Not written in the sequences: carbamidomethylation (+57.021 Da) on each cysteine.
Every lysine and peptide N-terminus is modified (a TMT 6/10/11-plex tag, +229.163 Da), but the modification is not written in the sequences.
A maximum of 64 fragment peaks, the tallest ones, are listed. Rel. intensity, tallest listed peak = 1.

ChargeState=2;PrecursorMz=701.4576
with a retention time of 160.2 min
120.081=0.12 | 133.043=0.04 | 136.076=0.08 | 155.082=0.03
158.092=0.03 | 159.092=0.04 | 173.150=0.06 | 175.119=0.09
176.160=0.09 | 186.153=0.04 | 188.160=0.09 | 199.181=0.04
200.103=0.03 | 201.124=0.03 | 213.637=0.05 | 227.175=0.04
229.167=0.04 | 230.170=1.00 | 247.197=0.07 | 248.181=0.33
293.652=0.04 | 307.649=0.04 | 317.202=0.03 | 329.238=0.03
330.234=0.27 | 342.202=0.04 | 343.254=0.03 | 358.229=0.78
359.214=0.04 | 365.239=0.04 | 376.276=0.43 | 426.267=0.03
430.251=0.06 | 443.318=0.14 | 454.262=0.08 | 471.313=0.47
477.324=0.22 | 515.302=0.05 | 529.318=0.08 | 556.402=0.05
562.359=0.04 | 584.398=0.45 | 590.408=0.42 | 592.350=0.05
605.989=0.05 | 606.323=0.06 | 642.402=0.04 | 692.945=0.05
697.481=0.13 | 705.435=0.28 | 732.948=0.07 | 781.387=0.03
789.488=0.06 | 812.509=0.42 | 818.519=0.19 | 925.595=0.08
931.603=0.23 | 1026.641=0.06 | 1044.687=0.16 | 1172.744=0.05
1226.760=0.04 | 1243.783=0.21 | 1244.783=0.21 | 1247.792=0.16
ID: QILIDLTK [very strong, 99%]
Mods: only the fixed ones
Calculated mass: 1400.9008 Da
Precursor mass error: -0.1 ppm
Share of listed intensity explained: 67%
Backbone bonds with an ion: 7 of 7
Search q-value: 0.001
Taxon: Homo sapiens
Labelled peaks:
120.081=0.12 <?> | 133.043=0.04 <?> | 136.076=0.08 <?> | 155.082=0.03 <?>
158.092=0.03 <?> | 159.092=0.04 <?> | 173.150=0.06 <?> | 175.119=0.09 <?>
176.160=0.09 <?> | 186.153=0.04 <?> | 188.160=0.09 <?> | 199.181=0.04 <IL-CO internal>
200.103=0.03 <?> | 201.124=0.03 <?> | 213.637=0.05 <?> | 227.175=0.04 <IL internal>
229.167=0.04 <?> | 230.170=1.00 <whole tag> | 247.197=0.07 <?> | 248.181=0.33 <?>
293.652=0.04 <?> | 307.649=0.04 <?> | 317.202=0.03 <?> | 329.238=0.03 <?>
330.234=0.27 <a1> | 342.202=0.04 <LID internal> | 343.254=0.03 <?> | 358.229=0.78 <b1>
359.214=0.04 <?> | 365.239=0.04 <?> | 376.276=0.43 <y1> | 426.267=0.03 <?>
430.251=0.06 <?> | 443.318=0.14 <a2> | 454.262=0.08 <?> | 471.313=0.47 <b2>
477.324=0.22 <y2> | 515.302=0.05 <?> | 529.318=0.08 <?> | 556.402=0.05 <a3>
562.359=0.04 <?> | 584.398=0.45 <b3> | 590.408=0.42 <y3> | 592.350=0.05 <?>
605.989=0.05 <?> | 606.323=0.06 <?> | 642.402=0.04 <?> | 692.945=0.05 <precursor-NH3²⁺>
697.481=0.13 <b4> | 705.435=0.28 <y4> | 732.948=0.07 <?> | 781.387=0.03 <?>
789.488=0.06 <?> | 812.509=0.42 <b5> | 818.519=0.19 <y5> | 925.595=0.08 <b6>
931.603=0.23 <y6> | 1026.641=0.06 <b7> | 1044.687=0.16 <y7> | 1172.744=0.05 <?>
1226.760=0.04 <?> | 1243.783=0.21 <?> | 1244.783=0.21 <?> | 1247.792=0.16 <?>

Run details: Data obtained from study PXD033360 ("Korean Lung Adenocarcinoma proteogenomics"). Sample: Homo sapiens. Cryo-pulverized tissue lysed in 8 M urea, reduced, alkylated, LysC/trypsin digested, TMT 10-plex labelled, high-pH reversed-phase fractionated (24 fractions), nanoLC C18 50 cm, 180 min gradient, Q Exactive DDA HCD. Experimental condition: material: lung tissue; clinical group: never-smoker lung adenocarcinoma without EGFR or ALK alteration; extract: tryptic peptides, high-pH reversed-phase fraction, global proteome; fraction: 21. Enzyme: trypsin. The instrument was Q Exactive, and the fragmentation method was HCD.